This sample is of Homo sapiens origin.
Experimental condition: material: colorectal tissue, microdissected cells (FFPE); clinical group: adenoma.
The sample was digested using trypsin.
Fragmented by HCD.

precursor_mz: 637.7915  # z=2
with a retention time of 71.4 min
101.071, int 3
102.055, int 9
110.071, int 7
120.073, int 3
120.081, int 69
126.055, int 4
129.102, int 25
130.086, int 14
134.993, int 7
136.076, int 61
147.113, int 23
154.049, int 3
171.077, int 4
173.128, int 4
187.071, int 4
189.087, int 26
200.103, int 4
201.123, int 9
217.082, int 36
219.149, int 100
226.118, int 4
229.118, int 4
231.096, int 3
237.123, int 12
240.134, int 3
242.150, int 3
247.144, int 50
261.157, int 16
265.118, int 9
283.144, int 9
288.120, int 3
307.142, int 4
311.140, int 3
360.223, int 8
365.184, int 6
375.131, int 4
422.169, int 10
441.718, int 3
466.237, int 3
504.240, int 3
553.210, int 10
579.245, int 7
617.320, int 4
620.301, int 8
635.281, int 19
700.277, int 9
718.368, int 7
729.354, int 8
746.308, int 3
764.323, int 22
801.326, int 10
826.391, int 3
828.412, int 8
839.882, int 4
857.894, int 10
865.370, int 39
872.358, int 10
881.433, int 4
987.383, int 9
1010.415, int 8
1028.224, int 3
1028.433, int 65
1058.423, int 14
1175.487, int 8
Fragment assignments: 102.06 (immonium E), 120.08 (immonium F), 129.10 (y1-H2O), 130.09 (y1-NH3), 136.08 (immonium Y), 147.11 (y1), 219.15 (a2), 231.10 (internal TE), 237.12 (internal YT-CO), 247.14 (b2), 261.16 (y2), 265.12 (internal YT), 283.14 (internal FY-CO), 311.14 (internal FY), 360.22 (y3), 375.13 (internal C(+57.02)DV), 579.25 (y9-H2O++), 635.28 (y5), 746.31 (y6-H2O), 764.32 (y6), 865.37 (y7), 1010.42 (y8-H2O), 1028.43 (y8)
Best match: VFYTEC(+57.02)DVNK - near certain, 99%
Mods: carbamidomethylation on C6 | Theoretical neutral mass: 1273.5649 Da | Mass error: +2.8 ppm | Matched intensity: 67% | Bond coverage: 7 of 9 | Organism: Homo sapiens | Measured neutral mass: 1273.568 Da | Order taken from the database: V1-F2, C6-D7